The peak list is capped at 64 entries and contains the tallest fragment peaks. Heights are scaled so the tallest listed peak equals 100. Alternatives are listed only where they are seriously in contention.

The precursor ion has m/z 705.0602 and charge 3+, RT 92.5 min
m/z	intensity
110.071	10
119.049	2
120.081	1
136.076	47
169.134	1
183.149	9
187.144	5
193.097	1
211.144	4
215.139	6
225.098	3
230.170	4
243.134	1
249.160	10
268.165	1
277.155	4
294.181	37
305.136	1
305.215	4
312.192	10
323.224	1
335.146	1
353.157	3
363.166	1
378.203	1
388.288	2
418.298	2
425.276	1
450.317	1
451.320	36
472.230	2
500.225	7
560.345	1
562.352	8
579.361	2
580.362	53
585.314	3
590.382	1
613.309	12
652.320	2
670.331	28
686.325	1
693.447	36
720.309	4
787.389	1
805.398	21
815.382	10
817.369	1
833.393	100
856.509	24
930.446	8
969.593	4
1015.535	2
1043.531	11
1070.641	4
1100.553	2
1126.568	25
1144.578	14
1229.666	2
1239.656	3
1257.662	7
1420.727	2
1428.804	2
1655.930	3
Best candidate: HSQFIGYPITLYLEK(+304.21)
Est. probability: 0.99
Modifications: a TMTpro tag on K15 | Monoisotopic mass: 2112.1580 Da | Mass error: +0.4 ppm | Intensity explained: 94% | Backbone bonds with an ion: 13 of 14 | Observed mass: 2112.159 Da | Residues whose order the peaks leave open: H1-S2
What each peak is:
110.071	10	imm(H)
119.049	2	?
120.081	1	imm(F)
136.076	47	imm(Y)
169.134	1	?
183.149	9	int PI-CO
187.144	5	int IT-CO
193.097	1	?
211.144	4	int PI
215.139	6	int IT
225.098	3	b2
230.170	4	?
243.134	1	int LE
249.160	10	int LY-CO
268.165	1	?
277.155	4	int LY
294.181	37	int PIT-H2O
305.136	1	?
305.215	4	tag ion
312.192	10	int PIT
323.224	1	?
335.146	1	b3-H2O
353.157	3	b3
363.166	1	int SQF
378.203	1	int TLY
388.288	2	?
418.298	2	?
425.276	1	int PITL
450.317	1	?
451.320	36	y1
472.230	2	a4
500.225	7	b4
560.345	1	?
562.352	8	y2-H2O
579.361	2	?
580.362	53	y2
585.314	3	a5
590.382	1	?
613.309	12	b5
652.320	2	b6-H2O
670.331	28	b6
686.325	1	?
693.447	36	y3
720.309	4	?
787.389	1	?
805.398	21	a7
815.382	10	b7-H2O
817.369	1	?
833.393	100	b7
856.509	24	y4
930.446	8	b8
969.593	4	y5
1015.535	2	a9
1043.531	11	b9
1070.641	4	y6
1100.553	2	?
1126.568	25	b10-H2O
1144.578	14	b10
1229.666	2	a11
1239.656	3	b11-H2O
1257.662	7	b11
1420.727	2	b12
1428.804	2	?
1655.930	3	?

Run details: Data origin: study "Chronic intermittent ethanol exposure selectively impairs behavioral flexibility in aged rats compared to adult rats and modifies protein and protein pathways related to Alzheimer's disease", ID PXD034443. Material from Rattus norvegicus was analysed. Sample conditions: material: hippocampus; time: young adult (8 weeks old at start); tmt mix: ethanol gavage and water gavage rats; fraction: 9. Proteins were cut into peptides with trypsin. Instrument = Q Exactive HF.